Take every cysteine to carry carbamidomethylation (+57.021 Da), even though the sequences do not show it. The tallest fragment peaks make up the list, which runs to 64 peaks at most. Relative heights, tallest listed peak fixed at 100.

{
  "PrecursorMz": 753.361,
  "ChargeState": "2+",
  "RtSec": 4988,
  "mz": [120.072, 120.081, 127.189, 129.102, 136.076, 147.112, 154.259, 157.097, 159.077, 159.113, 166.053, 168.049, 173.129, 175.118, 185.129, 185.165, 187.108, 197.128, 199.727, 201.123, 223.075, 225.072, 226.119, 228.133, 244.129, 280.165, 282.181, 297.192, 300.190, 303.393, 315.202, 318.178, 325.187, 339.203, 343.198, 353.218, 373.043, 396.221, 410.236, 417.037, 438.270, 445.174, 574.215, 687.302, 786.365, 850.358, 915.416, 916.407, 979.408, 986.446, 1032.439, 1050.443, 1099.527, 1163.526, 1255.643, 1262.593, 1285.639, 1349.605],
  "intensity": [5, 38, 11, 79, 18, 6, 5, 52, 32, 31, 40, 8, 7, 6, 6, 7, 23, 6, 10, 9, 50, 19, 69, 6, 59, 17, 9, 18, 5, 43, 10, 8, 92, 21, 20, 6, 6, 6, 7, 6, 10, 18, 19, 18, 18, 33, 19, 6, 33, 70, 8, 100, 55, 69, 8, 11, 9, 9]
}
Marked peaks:
166.053,y1 +M(+15.99)
223.075,y2 +G
574.215,y5 +E(+21.98)SL
687.302,y6 +L
850.358,y7 +Y
979.408,y8 +E
1050.443,y9 +A
1163.526,y10 +I
1262.593,y11 +V
157.097,b2 +GV
244.129,b3 +S
343.198,b4 +V
159.077,y2-64
786.365,y7-64
986.446,y9-64
1032.439,y9-18
1099.527,y10-64
226.119,b3-18
325.187,b4-18
438.270,b5-18
129.102,a2
315.202,a4
159.113,int(VS-28)
173.129,int(SL-28)
185.129,int(IA)
187.108,int(VS)
201.123,int(SL)
282.181,int(SVI-18)
300.190,int(SVI)
136.076,imm Y
Top hit: GVSVIAEYLESLGM(+15.99) with a sodium ion in place of a proton (+21.982 Da) (unlocalised) - probable, 90%
Precursor neutral mass: 1504.707 Da

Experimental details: Protein cleavage by trypsin. Method used for fragmentation: HCD.